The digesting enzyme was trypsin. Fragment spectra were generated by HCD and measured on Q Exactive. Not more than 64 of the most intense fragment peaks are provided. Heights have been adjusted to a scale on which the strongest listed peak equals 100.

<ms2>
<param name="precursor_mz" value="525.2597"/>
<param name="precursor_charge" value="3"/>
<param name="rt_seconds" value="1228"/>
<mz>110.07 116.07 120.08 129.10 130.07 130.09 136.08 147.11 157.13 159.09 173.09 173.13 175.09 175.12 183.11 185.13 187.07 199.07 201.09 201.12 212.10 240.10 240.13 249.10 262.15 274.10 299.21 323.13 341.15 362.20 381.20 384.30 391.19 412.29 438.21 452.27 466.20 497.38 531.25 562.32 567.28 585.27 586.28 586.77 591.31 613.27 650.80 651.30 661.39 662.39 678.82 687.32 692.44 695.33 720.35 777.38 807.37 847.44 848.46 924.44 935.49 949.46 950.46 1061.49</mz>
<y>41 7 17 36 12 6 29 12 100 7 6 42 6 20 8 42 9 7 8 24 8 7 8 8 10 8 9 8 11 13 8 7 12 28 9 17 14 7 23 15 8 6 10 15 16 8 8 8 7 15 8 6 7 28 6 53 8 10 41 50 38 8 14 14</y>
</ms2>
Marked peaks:
a2+: 157.13
y7+: 777.38
y8+: 924.44
int TV-CO: 173.13
b2+: 185.13
imm(H): 110.07
y12++: 695.33
int TV: 201.12
y9++: 531.25
y1+: 175.12
imm(F): 120.08
y5+: 591.31
y10-NH3++: 586.77
int AEQH: 466.20
y9+: 1061.49
y3+: 391.19
y10-H2O++: 586.28
int GE: 187.07
int TV-H2O: 183.11
int AE: 201.09
y11-NH3++: 651.30
y11-H2O++: 650.80
int AE-CO: 173.09
y6+: 720.35
Interpretation: ALAEQHFGETVSER
How sure: 99%
Alternative assignments: nothing close
Elemental formula: C67H104N20O24
Theoretical neutral mass: 1572.7532 Da
Backbone bonds with an ion: 8 of 13
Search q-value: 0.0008
Measured neutral mass: 1572.757 Da